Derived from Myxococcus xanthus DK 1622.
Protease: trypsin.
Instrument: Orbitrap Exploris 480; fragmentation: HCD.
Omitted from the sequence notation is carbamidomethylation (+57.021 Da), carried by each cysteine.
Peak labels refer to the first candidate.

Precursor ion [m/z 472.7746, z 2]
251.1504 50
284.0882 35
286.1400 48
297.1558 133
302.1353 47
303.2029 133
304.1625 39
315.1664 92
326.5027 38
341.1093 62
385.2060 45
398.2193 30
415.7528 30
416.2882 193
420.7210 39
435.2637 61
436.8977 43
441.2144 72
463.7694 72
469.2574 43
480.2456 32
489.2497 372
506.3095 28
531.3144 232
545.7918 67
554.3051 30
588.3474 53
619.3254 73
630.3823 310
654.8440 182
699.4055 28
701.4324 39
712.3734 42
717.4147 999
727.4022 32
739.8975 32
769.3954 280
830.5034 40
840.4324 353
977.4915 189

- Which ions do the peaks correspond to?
  y3 (303.20) | y4 (416.29) | y5 (531.31) | y6 (630.38) | y7 (717.41) | y8 (830.50) | y8++ (415.75) | b4 (315.17) | y7-H2O (699.41) | b4-H2O (297.16) | parent-H2O++ (463.77) | DIG internal (286.14) | SVD internal (302.14) | VDIG internal (385.21)

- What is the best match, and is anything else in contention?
  GGLSVDIGVK
Conf.: secure
Probable co-eluting peptide: LQGDGLAFIHAGGTLHER, charge 4, m/z 473.75; its peaks: y2 (304.16) | y4 (554.31) | y6 (712.37) | y7 (769.40) | y8 (840.43) | y9 (977.49)